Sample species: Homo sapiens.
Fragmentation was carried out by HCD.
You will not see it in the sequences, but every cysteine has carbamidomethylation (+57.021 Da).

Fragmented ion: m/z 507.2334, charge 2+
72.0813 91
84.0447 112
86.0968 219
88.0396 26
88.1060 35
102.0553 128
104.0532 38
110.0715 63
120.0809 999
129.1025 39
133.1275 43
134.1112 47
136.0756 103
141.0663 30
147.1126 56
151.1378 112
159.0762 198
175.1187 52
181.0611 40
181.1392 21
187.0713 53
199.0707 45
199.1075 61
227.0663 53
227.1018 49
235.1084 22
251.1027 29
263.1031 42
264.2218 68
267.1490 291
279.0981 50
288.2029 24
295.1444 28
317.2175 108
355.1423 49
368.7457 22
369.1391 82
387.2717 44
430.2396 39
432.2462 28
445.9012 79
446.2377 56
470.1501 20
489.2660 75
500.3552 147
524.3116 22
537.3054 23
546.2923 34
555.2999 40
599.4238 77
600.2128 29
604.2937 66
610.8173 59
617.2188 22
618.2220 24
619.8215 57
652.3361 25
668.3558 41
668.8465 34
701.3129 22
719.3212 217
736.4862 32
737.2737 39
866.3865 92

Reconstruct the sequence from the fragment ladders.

The precursor appears at m/z 507.2334 with charge 2+; its neutral mass is 1012.452 Da.

y ions read from the C-terminal end; the starting point is water plus a proton (19.018):
y1 147.1126: +128.0948 = K
y3 317.2175: +170.1049 = a gap that fits A + V, or G + L/I (order open)
y4 432.2462: +115.0287 = tentatively D
y5 489.2660: +57.0198 = G
y6 604.2937: +115.0277 = D
y7 719.3212: +115.0275 = D
y8 866.3865: +147.0653 = F
What remains between the final y ion and the whole peptide (MH+)? 147.07 = F

Partial sequence: FFDDG[115.0287 Da][170.1049 Da]K.

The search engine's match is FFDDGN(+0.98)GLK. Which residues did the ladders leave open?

115.0287 Da is N(+0.98), whose residues add up to 115.027.
170.1049 Da is GL, whose residues add up to 170.106.
The whole peptide comes to 1012.450 Da, against 1012.452 measured.

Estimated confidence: 0.99
What each peak is: 120.0809 F immonium; 267.1490 a2; 86.0968 L/I immonium; 719.3212 y7; 317.2175 y3; 866.3865 y8; 489.2660 y5; 604.2937 y6; 147.1126 y1; 263.1031 int FD; 129.1025 y1-H2O; 295.1444 b2; 432.2462 y4; 88.0396 D immonium; 235.1084 int FD-CO; 701.3129 y7-H2O